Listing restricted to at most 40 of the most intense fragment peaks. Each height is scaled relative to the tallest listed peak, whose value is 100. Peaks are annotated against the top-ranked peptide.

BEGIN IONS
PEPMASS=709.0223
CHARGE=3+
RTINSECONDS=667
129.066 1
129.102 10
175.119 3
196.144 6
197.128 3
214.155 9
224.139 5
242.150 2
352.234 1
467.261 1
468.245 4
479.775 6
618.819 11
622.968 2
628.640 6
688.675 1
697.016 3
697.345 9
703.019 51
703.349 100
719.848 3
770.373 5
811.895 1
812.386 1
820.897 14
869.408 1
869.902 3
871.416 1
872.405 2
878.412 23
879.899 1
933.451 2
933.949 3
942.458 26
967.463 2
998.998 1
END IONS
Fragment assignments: {"175.119": "y1", "214.155": "a2", "224.139": "b2-H2O", "242.150": "b2", "352.234": "b3-H2O", "467.261": "b4-H2O", "468.245": "b4-NH3", "479.775": "y7 2+", "618.819": "y9 2+", "628.640": "y15 3+", "703.019": "precursor-H2O 3+", "703.349": "precursor-NH3 3+", "719.848": "y11 2+", "770.373": "y12 2+", "811.895": "y13-H2O 2+", "812.386": "y13-NH3 2+", "820.897": "y13 2+", "869.408": "y14-H2O 2+", "869.902": "y14-NH3 2+", "871.416": "b8-H2O", "872.405": "b8-NH3", "878.412": "y14 2+", "933.451": "y15-H2O 2+", "933.949": "y15-NH3 2+", "942.458": "y15 2+", "967.463": "b16-NH3 2+", "998.998": "y16 2+"}
Proposed peptide: QIKDTTSDYDREKLQER
Confidence: 0.99
Formula: C88H145N27O34 | Calculated monoisotopic mass: 2124.0447 Da | Error: +0.2 ppm | Matched intensity: 88% | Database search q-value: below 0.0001 | Taxon: Akkermansia muciniphila | Precursor neutral mass: 2124.045 Da | Residues the ladder does not order: S7-D8, Y9-D10, R11-E16

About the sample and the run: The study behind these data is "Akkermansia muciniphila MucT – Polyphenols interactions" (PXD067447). Species: Akkermansia muciniphila ATCC BAA-835. The sample: strain: MucT (ATCC BAA-835); material: cells; medium: basal medium; treatment: vehicle control; time: 21 h. Protease used: trypsin. The peptide ions were fragmented by HCD; the mass spectrometer was Orbitrap Exploris 480.